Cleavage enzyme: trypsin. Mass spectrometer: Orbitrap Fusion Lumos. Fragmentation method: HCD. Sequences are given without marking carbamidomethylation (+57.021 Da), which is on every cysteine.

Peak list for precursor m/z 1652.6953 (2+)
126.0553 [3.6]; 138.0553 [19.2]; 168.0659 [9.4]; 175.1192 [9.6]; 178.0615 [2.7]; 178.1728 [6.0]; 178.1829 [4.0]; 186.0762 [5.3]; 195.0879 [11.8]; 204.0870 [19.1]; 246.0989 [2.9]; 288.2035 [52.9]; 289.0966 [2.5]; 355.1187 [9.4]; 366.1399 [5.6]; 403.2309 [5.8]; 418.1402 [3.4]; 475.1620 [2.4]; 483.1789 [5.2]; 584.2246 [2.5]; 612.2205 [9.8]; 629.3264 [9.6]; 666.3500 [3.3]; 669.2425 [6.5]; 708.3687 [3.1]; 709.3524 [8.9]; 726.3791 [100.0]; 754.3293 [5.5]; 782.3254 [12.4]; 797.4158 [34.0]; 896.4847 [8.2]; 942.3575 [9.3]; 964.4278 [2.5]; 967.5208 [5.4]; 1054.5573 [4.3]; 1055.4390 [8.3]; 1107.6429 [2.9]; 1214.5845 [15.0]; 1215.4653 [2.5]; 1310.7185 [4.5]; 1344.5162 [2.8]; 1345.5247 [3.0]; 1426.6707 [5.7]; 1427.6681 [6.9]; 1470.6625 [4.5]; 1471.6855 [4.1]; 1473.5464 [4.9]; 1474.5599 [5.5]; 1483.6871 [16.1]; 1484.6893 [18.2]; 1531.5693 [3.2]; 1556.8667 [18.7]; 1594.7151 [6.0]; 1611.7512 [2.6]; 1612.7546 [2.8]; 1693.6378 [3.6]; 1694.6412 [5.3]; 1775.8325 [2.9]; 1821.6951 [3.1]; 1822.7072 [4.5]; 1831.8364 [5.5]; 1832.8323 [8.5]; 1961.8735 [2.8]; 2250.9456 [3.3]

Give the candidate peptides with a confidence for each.
GHCQEGLCICEEGYQGPDCSAVAPPEDLR
Assignment confidence: near certain

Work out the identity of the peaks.
y1+ (175.1192), b2+ (195.0879), y2+ (288.2035), int(CQ) (289.0966), b3+ (355.1187), y3+ (403.2309), int(CQE) (418.1402), int(CQEG) (475.1620), b4+ (483.1789), a5+ (584.2246), b5+ (612.2205), y5+ (629.3264), b6+ (669.2425), y6-H2O+ (708.3687), y6-NH3+ (709.3524), y6+ (726.3791), a7+ (754.3293), b7+ (782.3254), y7+ (797.4158), y8+ (896.4847), b8+ (942.3575), y9+ (967.5208), y10+ (1054.5573), b9+ (1055.4390), y11+ (1214.5845), b10+ (1215.4653), b11+ (1344.5162), b11+ 13C (1345.5247), y13+ (1426.6707), y13+ 13C (1427.6681), b12+ (1473.5464), b12+ 13C (1474.5599), y14+ (1483.6871), y14+ 13C (1484.6893), y15-NH3+ (1594.7151), y15+ (1611.7512), y15+ 13C (1612.7546), b14+ (1693.6378), b14+ 13C (1694.6412), b15+ (1821.6951), b15+ 13C (1822.7072), y17+ (1831.8364), y17+ 13C (1832.8323)

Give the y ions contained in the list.
y1, y2, y3, y5, y6, y7, y8, y9, y10, y11, y13, y14, y15 and y17.

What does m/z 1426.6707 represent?
The signal at m/z 1426.6707 is annotated y13+: the last 13 residues (PDCSAVAPPEDLR), charge 1+.

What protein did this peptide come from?
Tenascin-R (Tnr, Q8BYI9, Mus musculus), residues 305 to 333.

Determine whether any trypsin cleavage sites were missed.
No.